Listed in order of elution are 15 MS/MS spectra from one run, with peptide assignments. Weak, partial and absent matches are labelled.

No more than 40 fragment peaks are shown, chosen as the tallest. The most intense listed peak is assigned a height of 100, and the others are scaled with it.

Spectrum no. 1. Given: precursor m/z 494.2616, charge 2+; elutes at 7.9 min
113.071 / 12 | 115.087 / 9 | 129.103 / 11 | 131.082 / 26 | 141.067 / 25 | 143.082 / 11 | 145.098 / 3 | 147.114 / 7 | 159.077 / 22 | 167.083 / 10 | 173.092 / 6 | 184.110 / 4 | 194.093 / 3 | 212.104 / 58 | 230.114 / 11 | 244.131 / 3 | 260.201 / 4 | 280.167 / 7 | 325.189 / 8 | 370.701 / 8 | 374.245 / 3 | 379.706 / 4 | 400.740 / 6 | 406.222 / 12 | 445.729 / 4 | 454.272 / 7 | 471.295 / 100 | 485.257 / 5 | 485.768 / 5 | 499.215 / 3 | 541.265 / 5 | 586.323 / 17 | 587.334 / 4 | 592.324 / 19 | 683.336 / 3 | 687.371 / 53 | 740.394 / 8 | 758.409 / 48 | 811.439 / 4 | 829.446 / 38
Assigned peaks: y1 +K (147.114) | y2 +L (260.201) | y3 +N (374.245) | y4 +P (471.295) | y5 +D (586.323) | y6 +T (687.371) | y7 +A (758.409) | y7^2 (379.706) | y8 +A (829.446) | b2 +GT (159.077) | b3 +A (230.114) | y1-18 (129.103) | y4-17 (454.272) | y7-18 (740.394) | y7-18^2 (370.701) | y8-18 (811.439) | y8-18^2 (406.222) | b2-18 (141.067) | b3-18 (212.104) | b6-18 (499.215) | a2 (131.082) | prec-18^2 (485.257) | int AA-28 (115.087) | int AA (143.082) | int TA-28 (145.098) | int TA (173.092) | int TAA (244.131) | int PNL (325.189)
Top candidate: GTAATDPNLK
Reliability: 0.99
Modified residues: none
Source protein: Citramalate synthase (C3Y92_08155, A0A4P6HJ41)

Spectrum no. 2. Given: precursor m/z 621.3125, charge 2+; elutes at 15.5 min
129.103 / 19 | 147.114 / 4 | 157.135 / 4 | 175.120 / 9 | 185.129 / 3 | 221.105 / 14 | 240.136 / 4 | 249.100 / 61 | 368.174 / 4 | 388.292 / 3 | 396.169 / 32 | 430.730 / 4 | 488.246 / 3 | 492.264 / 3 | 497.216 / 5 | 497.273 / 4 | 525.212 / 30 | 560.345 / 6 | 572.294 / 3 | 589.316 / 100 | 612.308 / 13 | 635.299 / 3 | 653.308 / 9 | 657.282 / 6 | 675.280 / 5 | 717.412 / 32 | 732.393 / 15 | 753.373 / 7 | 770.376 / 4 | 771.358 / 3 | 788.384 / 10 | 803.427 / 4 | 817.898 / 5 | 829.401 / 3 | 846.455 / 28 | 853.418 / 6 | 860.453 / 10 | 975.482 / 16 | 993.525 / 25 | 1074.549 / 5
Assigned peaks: y1 +R (175.120) | y4 +SVM (492.264) | y5 +P (589.316) | y6 +K (717.412) | y7 +E (846.455) | y8 +F (993.525) | b2 +(-17.03)-QH (249.100) | b3 +F (396.169) | b4 +E (525.212) | b5 +K (653.308) | y5-17 (572.294) | b5-18 (635.299) | a2 (221.105) | a3 (368.174) | a4 (497.216) | prec-18^2 (612.308)
Top candidate: (-17.03)-QHFEKPSVMR
Reliability: 0.99
Modified residues: cyclisation to pyroglutamate on the N-terminus
Source protein: Small ribosomal subunit protein bS21 (rpsU, A0A4P6HKP4)

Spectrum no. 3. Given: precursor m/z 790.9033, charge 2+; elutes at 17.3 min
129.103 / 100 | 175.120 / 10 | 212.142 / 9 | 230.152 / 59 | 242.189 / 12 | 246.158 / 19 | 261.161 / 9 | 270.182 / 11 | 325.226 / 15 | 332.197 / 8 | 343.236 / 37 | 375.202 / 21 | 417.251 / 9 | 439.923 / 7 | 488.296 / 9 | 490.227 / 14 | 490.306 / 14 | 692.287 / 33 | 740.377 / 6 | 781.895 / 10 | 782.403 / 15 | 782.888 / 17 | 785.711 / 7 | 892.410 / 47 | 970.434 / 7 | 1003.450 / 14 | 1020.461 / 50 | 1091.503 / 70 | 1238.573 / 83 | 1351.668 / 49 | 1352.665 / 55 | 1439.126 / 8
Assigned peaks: y1 +R (175.120) | y2 +A (246.158) | y3 +E (375.202) | y4 +D (490.227) | y6 +SD (692.287) | y8 +TV (892.410) | y9 +Q (1020.461) | y10 +A (1091.503) | y11 +F (1238.573) | y12 +L (1351.668) | y13^2 +K (740.377) | b2 +TK (230.152) | b3 +L (343.236) | b4 +F (490.306) | y9-17 (1003.450) | b2-18 (212.142) | b3-18 (325.226) | prec-18^2 (781.895) | prec-17^2 (782.403) | int KL (242.189) | int LF (261.161) | int LFA (332.197) | y12 iso1 (1352.665)
Top candidate: TKLFAQTVSDDEAR
Reliability: 0.99
Modified residues: none
Source protein: Selenocysteine lyase (C3Y92_06890, A0A4P6HK48)

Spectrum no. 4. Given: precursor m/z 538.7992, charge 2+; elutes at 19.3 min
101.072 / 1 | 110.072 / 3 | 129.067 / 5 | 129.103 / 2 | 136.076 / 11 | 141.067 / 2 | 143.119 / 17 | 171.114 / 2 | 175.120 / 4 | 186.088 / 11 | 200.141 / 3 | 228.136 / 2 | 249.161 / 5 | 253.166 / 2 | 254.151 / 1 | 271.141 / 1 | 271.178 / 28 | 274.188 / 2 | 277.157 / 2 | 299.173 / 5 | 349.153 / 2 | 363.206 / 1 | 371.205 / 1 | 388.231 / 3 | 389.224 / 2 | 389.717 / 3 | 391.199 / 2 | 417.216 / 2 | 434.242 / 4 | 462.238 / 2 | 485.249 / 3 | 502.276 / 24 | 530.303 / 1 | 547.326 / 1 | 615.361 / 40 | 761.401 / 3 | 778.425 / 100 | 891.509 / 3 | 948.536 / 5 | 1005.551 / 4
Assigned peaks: y1 +R (175.120) | y2 +V (274.188) | y3 +N (388.231) | y4 +N (502.276) | y5 +L (615.361) | y6 +Y (778.425) | y6^2 (389.717) | y7 +I (891.509) | y8 +G (948.536) | y9 +G (1005.551) | b2 +AG (129.067) | b3 +G (186.088) | b4 +I (299.173) | b5 +Y (462.238) | y3-17 (371.205) | y4-17 (485.249) | y6-17 (761.401) | a2 (101.072) | a4 (271.178) | a5 (434.242) | int GI-28 (143.119) | int GI (171.114) | int LN-28 (200.141) | int LN (228.136) | int IY-28 (249.161) | int IY (277.157) | int YLN (391.199) | immonium Y (136.076)
Top candidate: AGGIYLNNVR
Reliability: 0.99
Modified residues: none
Source protein: Tyrosine--tRNA ligase (tyrS, A0A4P6HU74)

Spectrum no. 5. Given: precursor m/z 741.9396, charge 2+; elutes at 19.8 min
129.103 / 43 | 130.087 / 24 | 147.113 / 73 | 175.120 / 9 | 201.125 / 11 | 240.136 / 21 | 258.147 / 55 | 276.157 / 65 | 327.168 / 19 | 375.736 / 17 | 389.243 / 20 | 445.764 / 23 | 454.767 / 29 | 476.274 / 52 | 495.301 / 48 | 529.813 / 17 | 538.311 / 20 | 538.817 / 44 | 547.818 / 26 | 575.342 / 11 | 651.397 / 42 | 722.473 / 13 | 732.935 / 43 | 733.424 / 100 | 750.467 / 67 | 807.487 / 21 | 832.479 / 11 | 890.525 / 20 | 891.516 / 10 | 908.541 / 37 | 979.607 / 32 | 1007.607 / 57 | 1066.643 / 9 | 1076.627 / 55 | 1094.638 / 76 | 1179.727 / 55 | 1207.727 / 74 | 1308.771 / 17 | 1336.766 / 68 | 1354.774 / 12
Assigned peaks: y1 +K (147.113) | y2 +E (276.157) | y3 +I (389.243) | y4 +S (476.274) | y5 +V (575.342) | y8 +VGT (832.479) | b5 (538.311) | b6 +L (651.397) | b7 +V (750.467) | b7^2 (375.736) | b8 +G (807.487) | b9 +T (908.541) | b9^2 (454.767) | b10 +V (1007.607) | b11 +S (1094.638) | b11^2 (547.818) | b12 +I (1207.727) | b13 +E (1336.766) | y1-18 (129.103) | y1-17 (130.087) | y2-18 (258.147) | y13-18 (1308.771) | b9-18 (890.525) | b9-17 (891.516) | b9-18^2 (445.764) | b10-18^2 (495.301) | b11-18 (1076.627) | b11-18^2 (538.817) | a7 (722.473) | a10 (979.607) | a11 (1066.643) | a12 (1179.727) | prec-18^2 (732.935) | prec-17^2 (733.424) | int TV (201.125)
Top candidate: RGQPVLVGTVSIEK
Reliability: 0.98
Modified residues: none
Source protein: Protein translocase subunit SecA (secA, A0A4P6HRF0)

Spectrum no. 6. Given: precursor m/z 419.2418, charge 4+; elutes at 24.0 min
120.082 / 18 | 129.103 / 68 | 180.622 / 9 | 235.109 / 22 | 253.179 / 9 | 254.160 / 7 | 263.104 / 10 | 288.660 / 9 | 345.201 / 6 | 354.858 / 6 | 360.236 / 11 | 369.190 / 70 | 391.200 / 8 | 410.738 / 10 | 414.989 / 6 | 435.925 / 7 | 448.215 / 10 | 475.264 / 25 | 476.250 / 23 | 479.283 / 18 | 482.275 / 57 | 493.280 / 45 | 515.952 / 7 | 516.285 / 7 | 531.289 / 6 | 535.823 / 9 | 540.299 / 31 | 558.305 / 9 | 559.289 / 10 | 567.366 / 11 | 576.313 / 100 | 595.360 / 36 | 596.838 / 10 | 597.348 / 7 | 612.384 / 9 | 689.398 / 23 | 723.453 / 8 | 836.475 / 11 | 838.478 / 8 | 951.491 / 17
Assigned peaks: y3 +RGK (360.236) | y3^2 (180.622) | y4 +D (475.264) | y5 +T (576.313) | y5^2 (288.660) | y6 +I (689.398) | y6^2 (345.201) | y7 +F (836.475) | y8 +D (951.491) | y8^2 (476.250) | y9^2 +K (540.299) | y10^2 +L (596.838) | y11^3 +I (435.925) | b2 +RP (254.160) | b3 +D (369.190) | b4 +I (482.275) | b5 +L (595.360) | b6 +K (723.453) | b7 +D (838.478) | b8^2 +F (493.280) | y1-18 (129.103) | y5-18 (558.305) | y5-17 (559.289) | y9-18^2 (531.289) | b7-18^2 (410.738) | a5 (567.366) | prec-17^4 (414.989) | int DF-28 (235.109) | int DF (263.104) | int KDF (391.200) | immonium F (120.082)
Top candidate: RPDILKDFITDRGK
Reliability: 0.99
Modified residues: none
Source protein: Small ribosomal subunit protein bS18 (rpsR, A0A4P6HMZ9)

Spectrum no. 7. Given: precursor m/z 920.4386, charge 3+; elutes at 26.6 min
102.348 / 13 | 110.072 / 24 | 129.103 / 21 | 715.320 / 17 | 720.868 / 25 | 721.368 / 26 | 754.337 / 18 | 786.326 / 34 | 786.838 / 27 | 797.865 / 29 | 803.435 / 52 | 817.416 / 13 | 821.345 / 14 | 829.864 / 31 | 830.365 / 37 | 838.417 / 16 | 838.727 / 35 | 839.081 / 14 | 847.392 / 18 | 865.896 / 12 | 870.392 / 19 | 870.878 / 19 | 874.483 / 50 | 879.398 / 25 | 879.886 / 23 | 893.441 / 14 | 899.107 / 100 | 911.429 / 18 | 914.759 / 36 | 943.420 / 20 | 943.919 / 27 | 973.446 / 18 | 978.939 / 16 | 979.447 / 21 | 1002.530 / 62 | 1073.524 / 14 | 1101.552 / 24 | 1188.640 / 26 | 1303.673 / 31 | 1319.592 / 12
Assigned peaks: y9 (803.435) | y10 +A (874.483) | y11 +Q (1002.530) | y13 +SV (1188.640) | y14 +D (1303.673) | y15^2 +H (720.868) | y24^3 (838.417) | b8 (973.446) | b11 +QM(+15.99)A (1319.592) | b13^2 +HD (786.326) | b14^2 +S (829.864) | b15^2 +V (879.398) | b16^2 +Q (943.420) | b17^2 +A (978.939) | b14-17^2 (821.345) | b15-18^2 (870.392) | b15-17^2 (870.878) | prec-64^3 (899.107) | prec-17^3 (914.759) | immonium H (110.072) | y15^2 iso1 (721.368) | b14^2 iso1 (830.365) | b16^2 iso1 (943.919) | b17^2 iso1 (979.447)
Top candidate: MDNDRDLLQM(+15.99)AHDSVQAGGSGLSIGR
Reliability: 0.85
Modified residues: oxidation on M10
Source protein: 2-amino-3,7-dideoxy-D-threo-hept-6-ulosonate synthase (C3Y92_17720, A0A4P6HNZ3)

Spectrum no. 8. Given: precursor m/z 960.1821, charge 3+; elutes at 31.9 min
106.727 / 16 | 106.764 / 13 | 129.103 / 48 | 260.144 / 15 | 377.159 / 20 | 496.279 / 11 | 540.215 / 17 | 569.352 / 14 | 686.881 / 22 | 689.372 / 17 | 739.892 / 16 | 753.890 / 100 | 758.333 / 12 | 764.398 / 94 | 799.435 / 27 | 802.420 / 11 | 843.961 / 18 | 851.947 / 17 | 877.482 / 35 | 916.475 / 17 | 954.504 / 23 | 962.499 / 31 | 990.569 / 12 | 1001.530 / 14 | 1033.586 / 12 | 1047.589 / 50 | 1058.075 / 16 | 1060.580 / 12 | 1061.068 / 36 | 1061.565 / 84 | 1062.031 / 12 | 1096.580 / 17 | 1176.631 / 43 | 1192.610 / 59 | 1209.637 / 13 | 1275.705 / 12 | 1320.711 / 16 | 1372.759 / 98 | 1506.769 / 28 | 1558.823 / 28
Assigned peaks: y6 (764.398) | y7 +I (877.482) | y8 +I (990.569) | y9 +G (1047.589) | y10 +E (1176.631) | y11 +V (1275.705) | y12 +P (1372.759) | y12^2 (686.881) | y14 +GE (1558.823) | y15^2 +K (843.961) | b7 (799.435) | b8 +Y (962.499) | b9 +V (1061.565) | b10 +M (1192.610) | b11 +K (1320.711) | b12^2 +G (689.372) | b13 +E (1506.769) | b13^2 (753.890) | b14^2 +P (802.420) | b15^2 +V (851.947) | b16^2 +E (916.475) | b18^2 +GI (1001.530) | b19^2 +I (1058.075) | prec-17^3 (954.504) | int MK (260.144) | int PVEGI (496.279)
Top candidate: ARELVTEYVMKGEPVEGIIPVTYER
Reliability: 0.99
Modified residues: none
Source protein: NADP oxidoreductase (C3Y92_00830, A0A4P6HJ93)

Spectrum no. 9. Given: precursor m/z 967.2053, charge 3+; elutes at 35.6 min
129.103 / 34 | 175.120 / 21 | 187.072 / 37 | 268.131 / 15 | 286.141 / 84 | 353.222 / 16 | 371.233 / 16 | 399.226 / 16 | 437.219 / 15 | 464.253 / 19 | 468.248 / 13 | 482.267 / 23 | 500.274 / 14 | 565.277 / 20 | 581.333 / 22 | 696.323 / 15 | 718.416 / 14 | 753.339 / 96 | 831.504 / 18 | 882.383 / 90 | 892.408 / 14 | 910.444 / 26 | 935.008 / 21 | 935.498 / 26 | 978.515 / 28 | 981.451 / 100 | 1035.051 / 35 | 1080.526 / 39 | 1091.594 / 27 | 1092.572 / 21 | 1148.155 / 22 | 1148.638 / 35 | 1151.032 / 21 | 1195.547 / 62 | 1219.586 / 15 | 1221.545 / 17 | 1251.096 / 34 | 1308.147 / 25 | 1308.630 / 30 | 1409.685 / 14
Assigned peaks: y16^2 (935.008) | y17^2 +S (978.515) | y18^2 +L (1035.051) | y19^2 +L (1091.594) | y20^2 +L (1148.155) | b6 (718.416) | b7 +L (831.504) | y1-18 (129.103)
Top candidate: KYEALLLLSPELATDNRQEIVENLK
Reliability: 0.60
Likely interfering peptide: EGVITVEEAKGM(+15.99)ETTLDVVEGMQFDR [z=3] - y1 (175.120) | b2 (187.072) | b3 (286.141) | b4 (399.226) | y3 (437.219) | b5 (500.274) | y4 (565.277) | y5 (696.323) | y6 (753.339) | y7 (882.383) | y8 (981.451) | y9 (1080.526) | y10 (1195.547) | y11 (1308.630) | y12 (1409.685)

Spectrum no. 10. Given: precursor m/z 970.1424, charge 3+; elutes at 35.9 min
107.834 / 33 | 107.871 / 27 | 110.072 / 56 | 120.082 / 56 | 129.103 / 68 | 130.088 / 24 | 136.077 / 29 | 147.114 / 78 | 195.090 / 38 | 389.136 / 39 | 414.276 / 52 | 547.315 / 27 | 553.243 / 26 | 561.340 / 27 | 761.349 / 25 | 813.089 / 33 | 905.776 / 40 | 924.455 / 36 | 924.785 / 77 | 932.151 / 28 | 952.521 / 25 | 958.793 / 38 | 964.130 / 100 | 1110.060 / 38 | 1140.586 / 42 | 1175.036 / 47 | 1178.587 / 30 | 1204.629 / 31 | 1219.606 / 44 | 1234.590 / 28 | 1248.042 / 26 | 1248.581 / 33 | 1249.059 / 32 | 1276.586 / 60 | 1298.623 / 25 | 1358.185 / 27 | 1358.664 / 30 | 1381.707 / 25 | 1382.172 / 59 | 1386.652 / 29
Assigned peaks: y1 +K (147.114) | y4 +GPL (414.276) | y5 +F (561.340) | y10^2 (547.315) | y19^2 (1110.060) | y20^2 +H (1178.587) | y24^3 (924.455) | b2 +HG (195.090) | b5 +TQE (553.243) | b7 +HA (761.349) | b22^2 (1276.586) | y1-18 (129.103) | y1-17 (130.088) | y21-17^2 (1234.590) | y22-17^2 (1298.623) | prec-18^3 (964.130) | immonium H (110.072) | immonium F (120.082) | immonium Y (136.077) | y24^3 iso1 (924.785)
Top candidate: HGTQEHAFTWQEFTDRYAAAFGPLK
Reliability: 0.90
Modified residues: none
Source protein: Carbohydrate kinase family protein (C3Y92_08735, A0A4P6HKX3)

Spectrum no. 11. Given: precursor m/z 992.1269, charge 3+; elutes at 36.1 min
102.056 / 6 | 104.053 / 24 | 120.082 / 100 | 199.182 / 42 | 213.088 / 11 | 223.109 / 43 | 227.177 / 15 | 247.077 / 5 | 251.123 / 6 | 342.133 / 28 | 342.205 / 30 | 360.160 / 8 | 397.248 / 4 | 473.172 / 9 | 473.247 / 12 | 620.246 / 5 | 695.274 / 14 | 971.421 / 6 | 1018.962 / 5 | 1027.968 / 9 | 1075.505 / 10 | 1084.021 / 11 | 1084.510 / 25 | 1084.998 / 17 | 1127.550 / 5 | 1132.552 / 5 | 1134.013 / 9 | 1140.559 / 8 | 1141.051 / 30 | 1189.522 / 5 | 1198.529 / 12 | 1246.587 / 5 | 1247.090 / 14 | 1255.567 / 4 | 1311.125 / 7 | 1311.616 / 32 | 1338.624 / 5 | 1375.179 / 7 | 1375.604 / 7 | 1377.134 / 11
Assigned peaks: y2 +FG (223.109) | y6 (695.274) | b2 +LI (227.177) | b3 +D (342.205) | b4 +M (473.247) | b19^2 (1084.021) | b20^2 +L (1140.559) | b22^2 +PD (1246.587) | b23^2 +E (1311.125) | b19-17^2 (1075.505) | a2 (199.182) | int PD (213.088) | int DM (247.077) | int PDE (342.133) | int IDM (360.160) | int PDEM (473.172) | int PDEMF (620.246) | immonium E (102.056) | immonium M (104.053) | immonium F (120.082)
Top candidate: LIDMLEDNEDVQKVHSNADLPDEMFG
Reliability: 0.90
Modified residues: none
Source protein: Probable transcriptional regulatory protein C3Y92_06750 (C3Y92_06750, A0A4P6HLX6)

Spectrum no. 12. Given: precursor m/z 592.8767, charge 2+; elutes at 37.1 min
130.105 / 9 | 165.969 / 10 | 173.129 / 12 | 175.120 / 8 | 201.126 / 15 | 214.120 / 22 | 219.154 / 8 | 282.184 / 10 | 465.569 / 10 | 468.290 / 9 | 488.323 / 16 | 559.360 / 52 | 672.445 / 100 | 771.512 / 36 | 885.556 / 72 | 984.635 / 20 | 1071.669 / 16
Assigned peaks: y1 +R (175.120) | y4 +TVL (488.323) | y5 +A (559.360) | y6 +L (672.445) | y7 +V (771.512) | y8 +N (885.556) | y9 +V (984.635) | y10 +S (1071.669) | b2 +LS (201.126) | b3-18 (282.184) | a2 (173.129) | int VN (214.120)
Top candidate: LSVNVLATVLR
Reliability: 0.99
Modified residues: none
Source protein: Polysaccharide deacetylase (C3Y92_16955, A0A4P6HRI2)

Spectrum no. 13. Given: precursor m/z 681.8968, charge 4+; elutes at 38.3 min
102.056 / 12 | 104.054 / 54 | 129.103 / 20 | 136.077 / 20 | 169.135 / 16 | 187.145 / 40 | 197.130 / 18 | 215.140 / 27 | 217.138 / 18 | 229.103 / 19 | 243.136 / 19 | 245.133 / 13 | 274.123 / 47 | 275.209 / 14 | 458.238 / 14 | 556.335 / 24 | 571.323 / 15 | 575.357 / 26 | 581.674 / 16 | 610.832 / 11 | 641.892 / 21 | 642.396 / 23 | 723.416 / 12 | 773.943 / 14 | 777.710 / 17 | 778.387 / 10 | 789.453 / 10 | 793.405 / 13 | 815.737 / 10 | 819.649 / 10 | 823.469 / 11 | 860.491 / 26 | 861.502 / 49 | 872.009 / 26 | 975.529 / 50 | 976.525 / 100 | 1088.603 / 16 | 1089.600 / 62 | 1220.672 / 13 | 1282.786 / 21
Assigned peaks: y2 +KK (275.209) | y5^3 +AKD (197.130) | y7 +EA (789.453) | y12 (1282.786) | y12^2 (641.892) | y13^2 +Y (723.416) | y14^2 +T (773.943) | y15^2 +V (823.469) | y16^2 +P (872.009) | y16^3 (581.674) | b2 +TL (215.140) | b5 +LEV (556.335) | y1-18 (129.103) | y6-18 (642.396) | a2 (187.145) | immonium E (102.056) | immonium Y (136.077)
Top candidate: TLLEVPVETPVTYPIAVLEAAKDKK
Reliability: 0.90
Modified residues: none
Source protein: Molybdate ABC transporter substrate-binding protein (modA, A0A4P6I0C9)
Likely interfering peptide: AAMLDGDLPAFLK [z=2] - b3 (274.123) | y5 (575.357) | y8 (860.491) | y10 (1088.603)

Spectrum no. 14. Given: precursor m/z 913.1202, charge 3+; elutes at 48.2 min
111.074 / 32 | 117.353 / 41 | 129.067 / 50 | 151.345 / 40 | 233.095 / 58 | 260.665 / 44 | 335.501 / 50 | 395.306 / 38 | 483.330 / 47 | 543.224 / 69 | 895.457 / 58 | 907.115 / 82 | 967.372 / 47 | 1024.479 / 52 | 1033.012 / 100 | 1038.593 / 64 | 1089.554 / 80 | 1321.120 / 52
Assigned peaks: y15^2 (895.457) | y17^2 +FQ (1033.012) | y18^2 +I (1089.554) | y17-17^2 (1024.479) | b5-17 (543.224) | prec-18^3 (907.115)
Top candidate: QQVGM(+15.99)IFQDFNLFDHLSALENVR
Reliability: 0.60

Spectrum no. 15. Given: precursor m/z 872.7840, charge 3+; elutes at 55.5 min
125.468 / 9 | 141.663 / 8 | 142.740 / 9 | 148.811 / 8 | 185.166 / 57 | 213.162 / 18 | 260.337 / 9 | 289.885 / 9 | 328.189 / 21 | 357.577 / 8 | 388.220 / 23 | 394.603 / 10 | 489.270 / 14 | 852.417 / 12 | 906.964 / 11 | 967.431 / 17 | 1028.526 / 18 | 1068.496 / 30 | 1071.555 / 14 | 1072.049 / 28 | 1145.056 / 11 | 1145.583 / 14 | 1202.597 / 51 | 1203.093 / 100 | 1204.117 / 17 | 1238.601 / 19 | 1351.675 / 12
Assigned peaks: y4 (388.220) | y5 +T (489.270) | y8 +ESF (852.417) | y9 +D (967.431) | y10 +T (1068.496) | y12 +GI (1238.601) | y13 +L (1351.675) | y20^2 (1071.555) | y22^2 +DF (1202.597) | b2 +VI (213.162) | b3 +D (328.189) | a2 (185.166) | y20^2 iso1 (1072.049) | y22^2 iso1 (1203.093)
Top candidate: VIDFSSFVRDVLGITDESFTGPSK
Reliability: 0.90
Modified residues: none
Source protein: (Fe-S)-binding protein (C3Y92_09480, A0A4P6HN49)

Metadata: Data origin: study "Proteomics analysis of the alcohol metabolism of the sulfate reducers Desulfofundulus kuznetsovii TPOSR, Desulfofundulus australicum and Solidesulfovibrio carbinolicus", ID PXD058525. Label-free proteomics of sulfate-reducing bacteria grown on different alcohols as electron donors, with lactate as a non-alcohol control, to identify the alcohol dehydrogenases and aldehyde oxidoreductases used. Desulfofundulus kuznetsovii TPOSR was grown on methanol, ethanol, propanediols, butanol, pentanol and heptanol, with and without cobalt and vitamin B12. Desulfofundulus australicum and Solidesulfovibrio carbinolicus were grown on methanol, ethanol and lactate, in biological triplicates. Recorded for this sample: material: cells; genotype: wild type; treatment: electron donor: ethanol; dose: 20 mM; medium: sulfate basal medium with cobalt and vitamin B12; time: mid-exponential phase. Peptides were generated by digestion with trypsin. The peptide ions were fragmented by HCD; the mass spectrometer was Orbitrap Exploris 480.